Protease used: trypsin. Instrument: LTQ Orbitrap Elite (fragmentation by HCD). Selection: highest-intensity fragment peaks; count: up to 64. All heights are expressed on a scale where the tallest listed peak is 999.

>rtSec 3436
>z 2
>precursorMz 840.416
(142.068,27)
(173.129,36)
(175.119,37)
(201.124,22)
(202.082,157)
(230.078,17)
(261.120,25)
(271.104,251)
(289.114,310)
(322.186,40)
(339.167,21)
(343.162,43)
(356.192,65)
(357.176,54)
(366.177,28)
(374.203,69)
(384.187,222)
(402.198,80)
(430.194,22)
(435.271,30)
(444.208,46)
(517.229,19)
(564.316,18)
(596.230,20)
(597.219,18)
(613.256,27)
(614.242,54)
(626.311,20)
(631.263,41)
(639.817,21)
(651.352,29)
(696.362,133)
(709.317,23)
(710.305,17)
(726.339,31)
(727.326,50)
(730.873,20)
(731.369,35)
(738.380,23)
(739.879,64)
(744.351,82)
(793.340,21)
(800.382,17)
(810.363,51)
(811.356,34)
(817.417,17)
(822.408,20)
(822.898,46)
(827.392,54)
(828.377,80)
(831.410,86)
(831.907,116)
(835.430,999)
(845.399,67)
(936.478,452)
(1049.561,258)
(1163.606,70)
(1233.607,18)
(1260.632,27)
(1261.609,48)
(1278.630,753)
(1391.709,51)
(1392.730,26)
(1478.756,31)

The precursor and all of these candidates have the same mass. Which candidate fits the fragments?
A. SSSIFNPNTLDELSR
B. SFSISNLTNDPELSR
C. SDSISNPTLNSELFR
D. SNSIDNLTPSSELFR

SNSIDNLTPSSELFR (D). Number of matched b and y ions: 1 for A, 1 for B, 5 for C and 23 for D.

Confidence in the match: almost certain, 99%
Annotated peaks:
| m/z | ion |
|---|---|
| 835.430 | y7 |
| 1278.630 | y11 |
| 936.478 | y8 |
| 289.114 | b3 |
| 1049.561 | y9 |
| 271.104 | b3-H2O |
| 384.187 | b4-H2O |
| 202.082 | b2 |
| 696.362 | y12++ |
| 831.907 | prec-NH3++ |
| 831.410 | prec-H2O++ |
| 744.351 | b7 |
| 828.377 | b8-NH3 |
| 402.198 | b4 |
| 1163.606 | y10 |
| 374.203 | a4 |
| 845.399 | b8 |
| 739.879 | y13++ |
| 614.242 | b6-NH3 |
| 827.392 | b8-H2O |
| 1391.709 | y12 |
| 727.326 | b7-NH3 |
| 1261.609 | y11-NH3 |
| 444.208 | internal DNLT |
| 343.162 | internal IDN |
| 631.263 | b6 |
| 322.186 | y2 |
| 175.119 | y1 |
| 173.129 | internal SI-CO |
| 731.369 | y13-NH3++ |
| 1478.756 | y13 |
| 726.339 | b7-H2O |
| 435.271 | y3 |
| 651.352 | y5 |
| 613.256 | b6-H2O |
| 1260.632 | y11-H2O |
| 261.120 | a3 |
| 738.380 | y6 |
| 430.194 | internal NSID |
| 201.124 | internal SI |
| 639.817 | y11++ |
| 730.873 | y13-H2O++ |
| 517.229 | b5 |
| 564.316 | y4 |
| 817.417 | y7-H2O |
| 230.078 | internal DN |